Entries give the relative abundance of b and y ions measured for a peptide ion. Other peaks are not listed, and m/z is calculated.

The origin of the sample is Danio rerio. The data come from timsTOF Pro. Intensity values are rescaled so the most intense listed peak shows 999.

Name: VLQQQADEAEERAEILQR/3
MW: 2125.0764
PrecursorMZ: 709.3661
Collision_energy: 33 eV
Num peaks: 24
213.160 381 b2
303.178 576 y2
341.218 222 b3
416.262 458 y3
443.267 278 y7^2+
469.277 222 b4
507.788 146 y8^2+
529.346 257 y4
572.309 153 y9^2+
597.336 201 b5
607.828 846 y10^2+
658.388 243 y5
668.373 194 b6
672.349 416 y11^2+
729.425 62 y6
729.863 479 y12^2+
765.381 728 y13^2+
783.400 76 b7
829.411 708 y14^2+
885.526 69 y7
893.440 999 y15^2+
957.469 513 y16^2+
1014.011 347 y17^2+
1014.569 139 y8

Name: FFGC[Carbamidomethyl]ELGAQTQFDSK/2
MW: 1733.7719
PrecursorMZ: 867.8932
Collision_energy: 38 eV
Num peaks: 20
234.145 444 y2
295.144 545 b2
349.172 656 y3
352.166 262 b3
496.240 999 y4
512.196 91 b4
624.299 585 y5
641.239 757 b5
725.346 596 y6
754.323 484 b6
811.344 222 b7
853.405 222 y7
882.381 131 b8
924.442 323 y8
981.464 686 y9
1094.548 484 y10
1111.488 101 b10
1239.546 192 b11
1386.615 131 b12
1440.642 101 y13

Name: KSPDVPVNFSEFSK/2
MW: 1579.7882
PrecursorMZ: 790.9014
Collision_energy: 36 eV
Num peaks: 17
381.213 704 y3
428.214 704 b4
510.256 426 y4
527.282 852 b5
597.288 180 y5
624.335 459 b6
723.404 508 b7
744.356 344 y6
837.446 147 b8
858.399 197 y7
957.468 295 y8
1054.520 999 y9
1071.547 360 b10
1153.589 426 y10
1200.589 508 b11
1365.668 147 y12
1434.690 426 b13

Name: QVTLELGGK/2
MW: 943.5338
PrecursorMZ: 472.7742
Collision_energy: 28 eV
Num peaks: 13
228.134 150 b2
261.156 787 y3
329.182 527 b3
374.240 773 y4
442.266 164 b4
503.282 999 y5
571.309 68 b5
616.366 712 y6
684.393 219 b6
717.414 965 y7
741.414 89 b7
798.436 89 b8
816.483 274 y8

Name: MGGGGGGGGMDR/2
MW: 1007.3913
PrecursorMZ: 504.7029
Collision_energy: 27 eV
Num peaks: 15
246.091 206 b3
290.146 230 y2
417.155 54 b6
421.186 279 y3
474.177 388 b7
478.208 260 y4
531.198 418 b8
535.229 309 y5
588.219 61 b9
592.251 490 y6
649.272 739 y7
706.294 569 y8
763.315 236 y9
820.337 472 y10
877.358 999 y11

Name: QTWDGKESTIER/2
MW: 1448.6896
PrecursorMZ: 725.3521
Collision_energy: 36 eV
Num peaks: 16
230.114 181 b2
304.162 219 y2
416.193 42 b3
417.246 154 y3
518.293 111 y4
531.220 234 b4
588.241 196 b5
605.325 403 y5
716.336 749 b6
734.368 999 y6
845.379 81 b7
862.463 273 y7
919.484 154 y8
1034.511 184 y9
1220.591 138 y10
1321.638 154 y11

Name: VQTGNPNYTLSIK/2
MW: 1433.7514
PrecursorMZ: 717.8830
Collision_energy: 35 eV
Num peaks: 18
228.134 999 b2
260.197 828 y2
329.182 565 b3
347.229 697 y3
386.203 302 b4
460.313 579 y4
500.246 486 b5
561.361 408 y5
597.299 500 b6
711.342 355 b7
724.424 289 y6
838.467 145 y7
874.405 381 b8
935.520 631 y8
1049.563 263 y9
1106.584 276 y10
1175.569 118 b11
1207.632 289 y11

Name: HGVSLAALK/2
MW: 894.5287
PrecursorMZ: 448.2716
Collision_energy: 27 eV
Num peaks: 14
195.088 150 b2
260.197 154 y2
294.156 224 b3
331.234 181 y3
381.188 422 b4
402.271 112 y4
494.272 459 b5
515.355 98 y5
565.309 666 b6
602.387 170 y6
636.346 999 b7
701.456 216 y7
749.430 185 b8
758.477 397 y8

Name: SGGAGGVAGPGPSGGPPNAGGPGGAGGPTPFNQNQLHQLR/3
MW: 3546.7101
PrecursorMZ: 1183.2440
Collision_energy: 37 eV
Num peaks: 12
387.162 243 b6
416.262 364 y3
486.231 675 b7
557.268 716 b8
614.289 526 b9
666.405 297 y5
697.868 999 y11^2+
768.363 446 b11
853.940 297 y15^2+
995.006 338 y19^2+
1087.546 567 y22^2+
1496.232 122 y32^2+

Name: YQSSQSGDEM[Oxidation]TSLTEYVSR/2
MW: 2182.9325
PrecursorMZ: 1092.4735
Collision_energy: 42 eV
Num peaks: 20
262.151 645 y2
292.129 799 b2
361.219 738 y3
379.161 184 b3
466.193 507 b4
524.283 768 y4
594.252 384 b5
653.325 584 y5
681.284 799 b6
738.305 138 b7
754.373 615 y6
853.332 599 b8
867.457 353 y7
954.489 999 y8
982.375 292 b9
1055.537 184 y9
1129.410 338 b10
1202.572 492 y10
1331.615 722 y11
1430.574 169 b13

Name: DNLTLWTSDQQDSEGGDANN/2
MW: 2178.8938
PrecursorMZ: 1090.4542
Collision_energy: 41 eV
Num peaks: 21
247.104 658 y2
318.141 670 y3
343.161 106 b3
433.168 529 y4
444.209 764 b4
490.189 329 y5
547.211 658 y6
557.293 987 b5
676.253 458 y7
743.372 999 b6
763.285 411 y8
844.420 517 b7
878.312 223 y9
931.452 341 b8
1006.371 353 y10
1134.429 165 y11
1174.537 235 b10
1249.456 376 y12
1336.488 118 y13
1437.536 106 y14
1623.615 118 y15

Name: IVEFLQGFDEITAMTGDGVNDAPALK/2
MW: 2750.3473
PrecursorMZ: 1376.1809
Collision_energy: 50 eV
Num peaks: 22
342.202 205 b3
428.287 725 y4
489.271 848 b4
499.324 753 y5
602.355 753 b5
614.351 123 y6
728.394 233 y7
730.413 534 b6
787.435 739 b7
827.462 397 y8
884.484 739 y9
934.503 424 b8
1049.530 547 b9
1056.532 547 y11
1157.580 123 y12
1178.573 999 b10
1288.620 137 y13
1291.657 329 b11
1359.657 342 y14
1392.705 329 b12
1460.705 287 y15
1594.782 123 b14